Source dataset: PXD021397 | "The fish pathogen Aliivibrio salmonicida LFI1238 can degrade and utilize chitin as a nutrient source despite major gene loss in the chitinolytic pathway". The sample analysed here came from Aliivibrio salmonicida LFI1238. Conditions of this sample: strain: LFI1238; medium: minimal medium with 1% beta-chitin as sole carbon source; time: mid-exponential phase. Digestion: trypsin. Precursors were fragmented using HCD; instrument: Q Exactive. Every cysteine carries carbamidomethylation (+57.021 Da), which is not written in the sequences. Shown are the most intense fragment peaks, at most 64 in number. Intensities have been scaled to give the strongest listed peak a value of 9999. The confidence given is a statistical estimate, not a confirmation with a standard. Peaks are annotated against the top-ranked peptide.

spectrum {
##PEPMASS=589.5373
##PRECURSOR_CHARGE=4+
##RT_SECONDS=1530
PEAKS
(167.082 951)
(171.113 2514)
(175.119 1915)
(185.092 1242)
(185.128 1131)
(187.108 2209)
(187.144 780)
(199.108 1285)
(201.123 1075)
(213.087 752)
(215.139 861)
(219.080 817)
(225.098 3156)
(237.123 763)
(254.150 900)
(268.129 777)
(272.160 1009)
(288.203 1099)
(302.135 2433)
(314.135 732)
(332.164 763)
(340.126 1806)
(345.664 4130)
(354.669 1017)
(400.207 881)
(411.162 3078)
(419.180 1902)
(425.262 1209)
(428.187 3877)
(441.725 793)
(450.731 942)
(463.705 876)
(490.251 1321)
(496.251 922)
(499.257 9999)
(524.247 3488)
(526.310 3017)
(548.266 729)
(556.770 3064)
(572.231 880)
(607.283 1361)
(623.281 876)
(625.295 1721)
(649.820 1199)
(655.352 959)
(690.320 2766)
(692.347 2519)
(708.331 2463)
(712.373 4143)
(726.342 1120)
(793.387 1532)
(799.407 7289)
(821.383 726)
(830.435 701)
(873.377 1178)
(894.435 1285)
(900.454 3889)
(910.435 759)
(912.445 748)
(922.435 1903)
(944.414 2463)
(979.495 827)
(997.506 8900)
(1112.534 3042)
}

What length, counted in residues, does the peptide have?
22 amino acid residues.

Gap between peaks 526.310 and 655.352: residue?
The match is glutamate (E): gap 129.042, residue mass 129.043.

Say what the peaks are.
499.257: y9++; 997.506: y9+; 799.407: y7+; 712.373: y6+; 900.454: y8+; 428.187: b8-H2O++; 524.247: b5+; 225.098: b2+; 411.162: b4+; 556.770: y10++; 1112.534: y10+; 526.310: y4+; 171.113: PT-CO internal; 708.331: b7-H2O+; 944.414: b9+; 302.135: SVD internal; 187.108: SV internal; 175.119: y1+; 340.126: b3+; 625.295: b6+; 607.283: b6-H2O+; 490.251: y9-H2O++; 199.108: PT internal; 185.092: DP-CO internal; 425.262: y3+; 649.820: y12++; 873.377: b8+; 185.128: AL internal; 726.342: b7+; 288.203: y2+; 201.123: LS internal; 354.669: b7-H2O++; 272.160: ALS internal; 655.352: y5+; 450.731: y8++; 496.251: a5+; 254.150: ALS-H2O internal; 400.207: y7++; 463.705: b9-H2O++; 215.139: LT internal; 979.495: y9-H2O+; 219.080: M(+15.99)A internal; 441.725: y8-H2O++; 187.144: LT-CO internal; 332.164: M(+15.99)AL internal; 213.087: DP internal; 314.135: DPT internal

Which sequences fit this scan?
SHDALTTM(+15.99)ALSVDPTSGETHLR (prob. 99%)

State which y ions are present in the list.
y1, y2, y3, y4, y5, y6, y7, y8, y9, y10 and y12.